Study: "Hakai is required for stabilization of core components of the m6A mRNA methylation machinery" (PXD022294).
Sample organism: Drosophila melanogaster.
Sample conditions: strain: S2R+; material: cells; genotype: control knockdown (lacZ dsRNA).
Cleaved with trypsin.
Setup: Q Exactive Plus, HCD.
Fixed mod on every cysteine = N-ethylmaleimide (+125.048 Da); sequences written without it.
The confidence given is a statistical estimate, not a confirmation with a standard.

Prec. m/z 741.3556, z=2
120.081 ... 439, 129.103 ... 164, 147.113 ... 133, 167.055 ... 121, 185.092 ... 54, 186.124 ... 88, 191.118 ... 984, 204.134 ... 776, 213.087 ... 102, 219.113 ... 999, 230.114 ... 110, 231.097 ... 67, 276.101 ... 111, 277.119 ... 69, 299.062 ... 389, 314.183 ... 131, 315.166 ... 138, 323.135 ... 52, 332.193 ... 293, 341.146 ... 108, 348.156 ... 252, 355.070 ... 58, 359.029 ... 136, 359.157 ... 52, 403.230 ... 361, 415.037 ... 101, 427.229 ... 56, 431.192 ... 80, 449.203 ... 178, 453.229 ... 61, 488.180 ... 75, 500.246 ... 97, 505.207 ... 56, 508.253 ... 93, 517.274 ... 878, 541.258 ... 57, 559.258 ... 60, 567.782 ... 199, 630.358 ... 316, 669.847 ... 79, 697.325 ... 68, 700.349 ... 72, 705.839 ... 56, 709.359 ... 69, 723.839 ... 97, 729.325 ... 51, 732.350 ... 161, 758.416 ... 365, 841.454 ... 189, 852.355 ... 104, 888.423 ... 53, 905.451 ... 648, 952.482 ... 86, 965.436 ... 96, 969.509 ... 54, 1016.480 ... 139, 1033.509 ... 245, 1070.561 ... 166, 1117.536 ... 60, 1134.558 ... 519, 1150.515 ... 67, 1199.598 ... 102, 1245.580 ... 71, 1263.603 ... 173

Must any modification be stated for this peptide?
Yes, report oxidation on M6.

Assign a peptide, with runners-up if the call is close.
AFETQM[Oxidation]QINAQGK
Conf.: 0.99

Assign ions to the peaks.
219.11: b_2, 191.12: a_2, 517.27: y_5, 204.13: y_2, 905.45: y_8, 1134.56: y_10, 120.08: imm. F, 758.42: y_7, 403.23: y_4, 630.36: y_6, 332.19: y_3, 348.16: b_3, 1033.51: y_9, 567.78: y_10^2, 841.45: y_8-CH4SO, 449.20: b_4, 1263.60: y_11, 1070.56: y_10-CH4SO, 129.10: y_1-H2O, 732.35: prec-H2O^2, 1016.48: y_9-NH3, 315.17: y_3-NH3, 147.11: y_1, 314.18: y_3-H2O, 276.10: QM[Oxidation] internal, 230.11: TQ internal, 341.15: ETQ-H2O internal, 852.36: b_7, 213.09: ET-H2O internal, 1199.60: y_11-CH4SO, 500.25: y_5-NH3, 965.44: b_8, 186.12: y_2-H2O, 431.19: b_4-H2O, 1245.58: y_11-H2O, 709.36: prec-CH4SO^2, 277.12: FE internal, 697.33: y_12-NH3^2, 231.10: ET internal, 1150.52: b_10, 453.23: y_8^2, 1117.54: y_10-NH3, 427.23: QINA internal, 505.21: TQM[Oxidation]Q internal, 705.84: y_12^2, 969.51: y_9-CH4SO, 888.42: y_8-NH3, 359.16: ETQ internal

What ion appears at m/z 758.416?
Peak at m/z 758.416, assigned y_7: the last 7 residues (QINAQGK), charge 1+.